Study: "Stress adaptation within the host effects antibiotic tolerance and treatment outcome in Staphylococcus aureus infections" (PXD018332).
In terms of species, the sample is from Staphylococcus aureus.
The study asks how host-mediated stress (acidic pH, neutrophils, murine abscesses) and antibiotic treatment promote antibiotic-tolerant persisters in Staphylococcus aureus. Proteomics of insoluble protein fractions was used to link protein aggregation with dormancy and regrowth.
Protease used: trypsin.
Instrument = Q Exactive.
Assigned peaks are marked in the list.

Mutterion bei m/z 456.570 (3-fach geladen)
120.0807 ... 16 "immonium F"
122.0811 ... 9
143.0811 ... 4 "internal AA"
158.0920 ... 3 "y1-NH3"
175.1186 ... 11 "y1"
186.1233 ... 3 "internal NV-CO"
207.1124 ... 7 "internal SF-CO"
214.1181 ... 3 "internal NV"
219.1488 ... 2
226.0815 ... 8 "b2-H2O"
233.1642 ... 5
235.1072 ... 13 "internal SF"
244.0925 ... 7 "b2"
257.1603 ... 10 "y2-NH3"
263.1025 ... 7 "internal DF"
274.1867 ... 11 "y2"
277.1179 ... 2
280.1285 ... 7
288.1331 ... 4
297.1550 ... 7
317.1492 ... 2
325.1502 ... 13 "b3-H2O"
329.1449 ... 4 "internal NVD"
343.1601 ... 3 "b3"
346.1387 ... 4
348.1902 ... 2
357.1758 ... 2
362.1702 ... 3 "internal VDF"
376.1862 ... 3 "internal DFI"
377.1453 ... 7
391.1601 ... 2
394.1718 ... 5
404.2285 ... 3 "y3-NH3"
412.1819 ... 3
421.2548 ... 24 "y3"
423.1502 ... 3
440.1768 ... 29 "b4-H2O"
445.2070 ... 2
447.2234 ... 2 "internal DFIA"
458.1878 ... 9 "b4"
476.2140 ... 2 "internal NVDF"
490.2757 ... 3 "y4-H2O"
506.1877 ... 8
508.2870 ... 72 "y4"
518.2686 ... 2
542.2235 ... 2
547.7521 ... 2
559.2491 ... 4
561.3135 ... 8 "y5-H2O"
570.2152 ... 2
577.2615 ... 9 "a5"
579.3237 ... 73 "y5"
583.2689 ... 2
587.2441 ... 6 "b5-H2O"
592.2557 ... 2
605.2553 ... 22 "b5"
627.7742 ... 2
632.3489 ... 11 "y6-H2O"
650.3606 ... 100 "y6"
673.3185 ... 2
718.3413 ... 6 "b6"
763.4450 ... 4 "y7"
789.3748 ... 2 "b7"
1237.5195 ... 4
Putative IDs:
1. ENVDFIAASFVR (confidence 0.99)
PTMs: none
Calculated monoisotopic mass: 1366.6881 Da
Explained intensity: 83%
Bonds covered: 10 of 11
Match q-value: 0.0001
Protein match: Pyruvate kinase (pyk, Q99TG5)
Protein positions: 184-195
Species: Staphylococcus aureus
Stretches of unproven order: E1-N2